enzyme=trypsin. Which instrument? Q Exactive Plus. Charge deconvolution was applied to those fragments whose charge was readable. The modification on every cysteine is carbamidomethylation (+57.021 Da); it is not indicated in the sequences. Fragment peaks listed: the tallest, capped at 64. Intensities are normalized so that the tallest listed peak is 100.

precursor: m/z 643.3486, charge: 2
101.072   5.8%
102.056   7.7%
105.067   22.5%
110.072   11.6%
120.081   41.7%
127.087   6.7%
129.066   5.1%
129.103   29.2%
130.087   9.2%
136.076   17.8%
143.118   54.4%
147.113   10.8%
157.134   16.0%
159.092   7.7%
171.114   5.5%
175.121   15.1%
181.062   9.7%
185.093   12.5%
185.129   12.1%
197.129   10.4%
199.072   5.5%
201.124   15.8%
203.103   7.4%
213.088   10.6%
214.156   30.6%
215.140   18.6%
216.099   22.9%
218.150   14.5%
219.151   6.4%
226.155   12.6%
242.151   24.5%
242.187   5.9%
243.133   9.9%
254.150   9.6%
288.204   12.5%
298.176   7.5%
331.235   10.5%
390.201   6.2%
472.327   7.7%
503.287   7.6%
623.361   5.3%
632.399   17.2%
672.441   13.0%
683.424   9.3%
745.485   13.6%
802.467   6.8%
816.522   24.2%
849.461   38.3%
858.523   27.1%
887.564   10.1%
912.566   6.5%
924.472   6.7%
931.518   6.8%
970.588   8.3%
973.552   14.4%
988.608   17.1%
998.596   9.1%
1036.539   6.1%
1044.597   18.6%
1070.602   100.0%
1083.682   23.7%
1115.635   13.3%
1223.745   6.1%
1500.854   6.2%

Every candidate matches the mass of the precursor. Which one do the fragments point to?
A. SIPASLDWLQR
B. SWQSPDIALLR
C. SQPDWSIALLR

The peptide is SQPDWSIALLR (C). b and y ions matched in the spectrum: 3 for A, 3 for B and 8 for C.

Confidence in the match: confident
Peak annotations: 101.072 = immonium Q; 159.092 = immonium W; 175.121 = y1; 199.072 = b2-NH3; 216.099 = b2; 288.204 = y2; 472.327 = y4; 672.441 = y6; 858.523 = y7; 973.552 = y8; 1070.602 = y9